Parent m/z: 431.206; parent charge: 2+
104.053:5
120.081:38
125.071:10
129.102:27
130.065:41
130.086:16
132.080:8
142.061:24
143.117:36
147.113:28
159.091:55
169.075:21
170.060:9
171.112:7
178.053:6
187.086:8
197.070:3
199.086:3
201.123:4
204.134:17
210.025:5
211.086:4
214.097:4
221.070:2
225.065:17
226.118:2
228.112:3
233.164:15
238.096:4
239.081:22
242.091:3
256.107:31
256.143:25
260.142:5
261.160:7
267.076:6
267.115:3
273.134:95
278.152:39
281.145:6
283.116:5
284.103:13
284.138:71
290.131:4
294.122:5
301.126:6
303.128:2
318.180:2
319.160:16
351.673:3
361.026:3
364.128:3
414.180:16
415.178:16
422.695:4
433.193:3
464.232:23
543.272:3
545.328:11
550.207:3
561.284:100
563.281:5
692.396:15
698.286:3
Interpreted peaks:
  147.11 y1
  204.13 y2
  261.16 y3
  318.18 y4
  561.28 y6
  281.15 y6^2
  301.13 b3
  129.10 y1-18
  130.09 y1-17
  283.12 b3-18
  273.13 a3
  422.70 p-17^2
  159.09 W immonium
Sequences that fit: {"GGWGWGGGK": "90%"}
Mods: none; Cleavages seen: 5 of 8; Protein match: RNA 2'-O-methyltransferase FBLL1 (Fbll1, Q80WS3); Taxon: Mus musculus

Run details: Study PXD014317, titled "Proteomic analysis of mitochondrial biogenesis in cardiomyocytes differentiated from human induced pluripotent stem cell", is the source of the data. Species in the dataset: Homo sapiens and Mus musculus. Proteolysis was carried out with trypsin. The data come from Q Exactive.